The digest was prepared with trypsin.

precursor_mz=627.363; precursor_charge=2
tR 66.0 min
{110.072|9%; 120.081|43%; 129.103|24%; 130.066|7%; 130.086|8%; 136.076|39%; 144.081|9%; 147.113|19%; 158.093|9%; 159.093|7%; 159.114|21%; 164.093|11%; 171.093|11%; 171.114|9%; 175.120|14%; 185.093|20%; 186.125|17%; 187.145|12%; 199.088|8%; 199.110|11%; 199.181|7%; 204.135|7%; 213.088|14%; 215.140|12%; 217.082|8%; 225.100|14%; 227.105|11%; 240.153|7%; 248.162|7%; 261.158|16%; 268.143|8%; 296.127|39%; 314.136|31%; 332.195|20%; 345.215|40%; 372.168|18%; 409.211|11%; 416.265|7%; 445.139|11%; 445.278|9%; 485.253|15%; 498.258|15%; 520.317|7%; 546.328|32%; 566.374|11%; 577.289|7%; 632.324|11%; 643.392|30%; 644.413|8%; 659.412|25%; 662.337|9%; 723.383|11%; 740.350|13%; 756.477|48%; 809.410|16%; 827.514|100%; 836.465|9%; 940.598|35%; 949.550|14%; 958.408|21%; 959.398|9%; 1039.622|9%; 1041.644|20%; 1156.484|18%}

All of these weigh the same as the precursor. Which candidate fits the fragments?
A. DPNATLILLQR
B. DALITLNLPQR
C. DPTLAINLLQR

Best fit: C
Matched ions (b and y): 4 for A, 1 for B and 10 for C.

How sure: 99%
Peaks accounted for: 827.514 -> y7 | 756.477 -> y6 | 296.127 -> b3-H2O | 940.598 -> y8 | 314.136 -> b3 | 643.392 -> y5 | 1041.644 -> y9 | 185.093 -> a2 | 498.258 -> b5 | 175.120 -> y1 | 213.088 -> b2 | 409.211 -> b4-H2O | 158.093 -> y1-NH3 | 416.265 -> y3